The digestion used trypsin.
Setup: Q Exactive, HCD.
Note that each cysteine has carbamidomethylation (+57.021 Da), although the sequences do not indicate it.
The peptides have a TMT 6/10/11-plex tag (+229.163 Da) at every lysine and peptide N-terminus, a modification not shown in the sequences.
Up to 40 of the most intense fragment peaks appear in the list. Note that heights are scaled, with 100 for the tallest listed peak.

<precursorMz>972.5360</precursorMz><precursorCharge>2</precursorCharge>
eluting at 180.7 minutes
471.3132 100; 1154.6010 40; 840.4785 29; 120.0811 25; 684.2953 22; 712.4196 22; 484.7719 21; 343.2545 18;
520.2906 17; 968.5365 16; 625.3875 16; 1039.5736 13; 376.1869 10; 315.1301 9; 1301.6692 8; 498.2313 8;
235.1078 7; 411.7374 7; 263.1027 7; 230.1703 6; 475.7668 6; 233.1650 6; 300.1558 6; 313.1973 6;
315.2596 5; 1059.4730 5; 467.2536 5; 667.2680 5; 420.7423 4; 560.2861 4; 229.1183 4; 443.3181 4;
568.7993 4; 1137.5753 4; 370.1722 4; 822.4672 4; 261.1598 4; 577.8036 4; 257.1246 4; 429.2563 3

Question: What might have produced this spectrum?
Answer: IQPGSQQADFLDALIV - almost certain, 99%

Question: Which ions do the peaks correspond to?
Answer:
immonium F: 120.0811
int(LD): 229.1183
intact tag: 230.1703
int(FL-CO): 233.1650
int(DF-CO): 235.1078
int(QQ): 257.1246
int(FL): 261.1598
int(DF): 263.1027
int(LDA): 300.1558
int(QAD): 315.1301
a1+: 315.2596
b1+: 343.2545
int(QPGS): 370.1722
int(DFL): 376.1869
a2+: 443.3181
b2+: 471.3132
int(PGSQQ): 498.2313
b4+: 625.3875
b5+: 712.4196
b6-H2O+: 822.4672
b6+: 840.4785
b7+: 968.5365
b8+: 1039.5736
b9-NH3+: 1137.5753
b9+: 1154.6010
b10+: 1301.6692

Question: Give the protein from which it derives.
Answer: X-ray repair cross-complementing protein 5 (XRCC5, P13010), residues 98 to 113.

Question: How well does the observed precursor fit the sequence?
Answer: The error is +0.4 ppm relative to the theoretical m/z of 972.5356.

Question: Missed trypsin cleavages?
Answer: The peptide contains none.